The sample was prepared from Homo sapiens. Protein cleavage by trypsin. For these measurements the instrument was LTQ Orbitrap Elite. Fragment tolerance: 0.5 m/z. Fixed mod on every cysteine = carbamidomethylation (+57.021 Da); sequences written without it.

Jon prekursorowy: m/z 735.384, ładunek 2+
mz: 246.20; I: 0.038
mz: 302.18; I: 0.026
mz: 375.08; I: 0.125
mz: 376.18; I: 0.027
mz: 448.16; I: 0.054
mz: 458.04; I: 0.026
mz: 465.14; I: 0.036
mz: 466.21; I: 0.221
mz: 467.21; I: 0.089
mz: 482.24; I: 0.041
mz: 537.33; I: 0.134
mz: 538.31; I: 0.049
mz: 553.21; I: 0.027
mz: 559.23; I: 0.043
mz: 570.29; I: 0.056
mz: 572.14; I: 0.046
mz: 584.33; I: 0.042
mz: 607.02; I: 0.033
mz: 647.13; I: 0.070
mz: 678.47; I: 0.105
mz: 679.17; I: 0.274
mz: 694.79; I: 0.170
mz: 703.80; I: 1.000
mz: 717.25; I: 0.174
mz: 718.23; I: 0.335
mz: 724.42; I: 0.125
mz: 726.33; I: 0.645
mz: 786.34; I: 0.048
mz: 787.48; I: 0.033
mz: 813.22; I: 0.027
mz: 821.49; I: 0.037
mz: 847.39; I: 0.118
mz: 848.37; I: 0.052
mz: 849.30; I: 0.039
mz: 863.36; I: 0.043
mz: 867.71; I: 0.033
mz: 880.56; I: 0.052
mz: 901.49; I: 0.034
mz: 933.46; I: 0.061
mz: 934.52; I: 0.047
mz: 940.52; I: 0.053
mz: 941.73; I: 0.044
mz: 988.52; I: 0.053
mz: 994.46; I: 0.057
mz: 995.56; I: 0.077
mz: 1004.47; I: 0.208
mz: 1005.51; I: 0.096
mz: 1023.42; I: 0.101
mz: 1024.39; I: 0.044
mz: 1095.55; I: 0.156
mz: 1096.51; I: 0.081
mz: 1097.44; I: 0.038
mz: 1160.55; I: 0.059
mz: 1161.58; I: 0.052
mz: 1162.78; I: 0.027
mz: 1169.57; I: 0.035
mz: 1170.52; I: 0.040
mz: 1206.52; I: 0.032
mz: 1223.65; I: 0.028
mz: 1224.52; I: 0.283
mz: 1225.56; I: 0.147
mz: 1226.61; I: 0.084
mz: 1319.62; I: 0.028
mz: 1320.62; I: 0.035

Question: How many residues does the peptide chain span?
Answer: It has 12 residues.

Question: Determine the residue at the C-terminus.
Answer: That is lysine (K).

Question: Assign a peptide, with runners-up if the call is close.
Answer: {"IK[Label:2H(4)]ETM[Oxidation]YFAPSMK[Label:2H(4)]": "99%"}

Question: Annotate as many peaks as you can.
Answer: b2 (246.20), b3 (375.08), b3 M+1 (376.18), y4 (466.21), y4 M+1 (467.21), y5 (537.33), y5 M+1 (538.31), y11++ (679.17), precursor-H2O++ (726.33), b6 (786.34), y7 (847.39), y7 M+1 (848.37), b7 (933.46), b7 M+1 (934.52), y8 (994.46), b8 (1004.47), b8 M+1 (1005.51), y9 (1095.55), y9 M+1 (1096.51), a10 (1160.55), b10-H2O (1170.52), y10-H2O (1206.52), y10 (1224.52), y10 M+1 (1225.56), b11 (1319.62)

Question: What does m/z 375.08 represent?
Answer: The peak at m/z 375.08 comes from b3, that is, the first 3 residues (IKE), charge 1+.

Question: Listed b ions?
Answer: b2, b3, b6, b7, b8 and b11.

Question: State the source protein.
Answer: H/ACA ribonucleoprotein complex non-core subunit NAF1 (NAF1, Q96HR8), residues 269 to 280.